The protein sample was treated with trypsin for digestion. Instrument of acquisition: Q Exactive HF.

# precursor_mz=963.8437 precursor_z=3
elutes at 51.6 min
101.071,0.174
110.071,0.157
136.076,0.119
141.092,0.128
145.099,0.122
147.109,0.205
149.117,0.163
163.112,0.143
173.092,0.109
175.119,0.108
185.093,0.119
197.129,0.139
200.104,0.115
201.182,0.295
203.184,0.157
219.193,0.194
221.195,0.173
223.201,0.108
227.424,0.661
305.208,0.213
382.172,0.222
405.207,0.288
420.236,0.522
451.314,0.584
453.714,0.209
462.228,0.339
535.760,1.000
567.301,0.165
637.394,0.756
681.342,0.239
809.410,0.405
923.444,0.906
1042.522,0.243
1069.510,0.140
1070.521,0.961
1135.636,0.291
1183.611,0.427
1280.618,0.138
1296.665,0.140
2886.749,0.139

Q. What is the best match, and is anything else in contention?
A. [+304.2054]-DFNQNFILTAQASPSNTVWK[+304.2054] [very high, 99%]

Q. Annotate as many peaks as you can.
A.
b6	1070.521
b5	923.444
y2	637.394
y1	451.314
b1	420.236
b7	1183.611
b4	809.410
y7	1135.636
a6	1042.522
b3	681.342
cleaved tag	305.208
imm. Q	101.071
b2	567.301
b8	1296.665
TA internal	173.092

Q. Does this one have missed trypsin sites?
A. None.

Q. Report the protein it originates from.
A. NTF2-related export protein (NXT1, A0A8C2R5K4), residues 108 to 127.

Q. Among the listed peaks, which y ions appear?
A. y1, y2 and y7.